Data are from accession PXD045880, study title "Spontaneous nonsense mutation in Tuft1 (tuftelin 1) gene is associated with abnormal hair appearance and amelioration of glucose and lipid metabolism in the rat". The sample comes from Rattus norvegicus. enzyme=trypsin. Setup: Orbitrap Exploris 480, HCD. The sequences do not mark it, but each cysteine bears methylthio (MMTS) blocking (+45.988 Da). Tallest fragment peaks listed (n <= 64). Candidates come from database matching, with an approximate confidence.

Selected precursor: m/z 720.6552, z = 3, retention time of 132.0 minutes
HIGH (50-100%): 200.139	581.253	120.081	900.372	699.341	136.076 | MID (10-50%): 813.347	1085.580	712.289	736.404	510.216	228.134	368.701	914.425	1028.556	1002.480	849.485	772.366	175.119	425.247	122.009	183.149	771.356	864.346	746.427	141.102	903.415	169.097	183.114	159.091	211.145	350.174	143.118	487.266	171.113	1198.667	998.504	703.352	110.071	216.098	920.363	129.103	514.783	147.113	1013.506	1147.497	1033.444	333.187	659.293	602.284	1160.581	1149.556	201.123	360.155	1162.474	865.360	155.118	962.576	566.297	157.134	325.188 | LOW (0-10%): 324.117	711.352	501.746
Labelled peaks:
| m/z | ion |
|---|---|
| 175.12 | y(1) |
| 324.12 | y(2) |
| 510.22 | y(4) |
| 581.25 | y(5) |
| 712.29 | y(6) |
| 813.35 | y(7) |
| 900.37 | y(8) |
| 1162.47 | y(10) |
| 228.13 | b(2) |
| 325.19 | b(3) |
| 1147.50 | b(10) |
| 200.14 | a(2) |
Putative IDs: {"NLPIENTTDCLSTMASVCR": "90%"}
Theoretical neutral mass: 2158.9189 Da; Error: +11.5 ppm; Bond coverage: 11 of 18; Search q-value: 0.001; Measured neutral mass: 2158.944 Da; Residues the ladder does not order: N1-L2, I4-D9, S16-V17